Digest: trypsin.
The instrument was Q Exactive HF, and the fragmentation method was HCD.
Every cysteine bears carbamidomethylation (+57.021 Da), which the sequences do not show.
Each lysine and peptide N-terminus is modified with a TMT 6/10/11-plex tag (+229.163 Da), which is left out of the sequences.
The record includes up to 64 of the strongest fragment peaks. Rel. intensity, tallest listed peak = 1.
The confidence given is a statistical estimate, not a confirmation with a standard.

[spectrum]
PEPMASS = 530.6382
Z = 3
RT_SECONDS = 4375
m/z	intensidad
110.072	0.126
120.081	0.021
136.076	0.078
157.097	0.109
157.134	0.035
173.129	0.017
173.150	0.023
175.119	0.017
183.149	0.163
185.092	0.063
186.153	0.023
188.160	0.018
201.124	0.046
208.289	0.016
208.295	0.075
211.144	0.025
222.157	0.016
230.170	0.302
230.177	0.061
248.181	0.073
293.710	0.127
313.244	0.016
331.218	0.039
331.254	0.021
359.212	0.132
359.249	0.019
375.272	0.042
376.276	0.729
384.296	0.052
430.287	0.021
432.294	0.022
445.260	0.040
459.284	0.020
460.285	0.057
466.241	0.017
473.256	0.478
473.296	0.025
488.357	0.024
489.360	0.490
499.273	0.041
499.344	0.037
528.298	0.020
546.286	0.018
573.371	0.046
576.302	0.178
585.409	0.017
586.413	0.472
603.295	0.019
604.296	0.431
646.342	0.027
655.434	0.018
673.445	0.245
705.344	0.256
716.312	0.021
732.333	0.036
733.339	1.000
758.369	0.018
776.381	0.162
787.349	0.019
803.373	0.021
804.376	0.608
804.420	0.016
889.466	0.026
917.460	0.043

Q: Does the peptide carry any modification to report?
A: No modification to report.

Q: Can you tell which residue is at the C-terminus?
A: That is lysine (K).

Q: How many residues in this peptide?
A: 10 residues in total.

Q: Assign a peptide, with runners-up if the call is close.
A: ENMEAISPLK
ID confidence: confident, 99%

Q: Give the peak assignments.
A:
157.097,int. SP-CO
173.129,int. IS-CO
183.149,int. PL-CO
185.092,int. SP
201.124,int. IS
211.144,int. PL
230.170,whole tag
293.710,y3(2+)
331.218,a1
359.212,b1
359.249,y1-NH3
376.276,y1
445.260,a2
473.256,b2
489.360,y2
576.302,a3
586.413,y3
604.296,b3
655.434,y4-H2O
673.445,y4
705.344,a4
716.312,b4-NH3
733.339,b4
776.381,a5
787.349,b5-NH3
804.376,b5
889.466,a6
917.460,b6

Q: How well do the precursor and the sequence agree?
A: Error +1.7 ppm vs. calculated m/z 530.6373.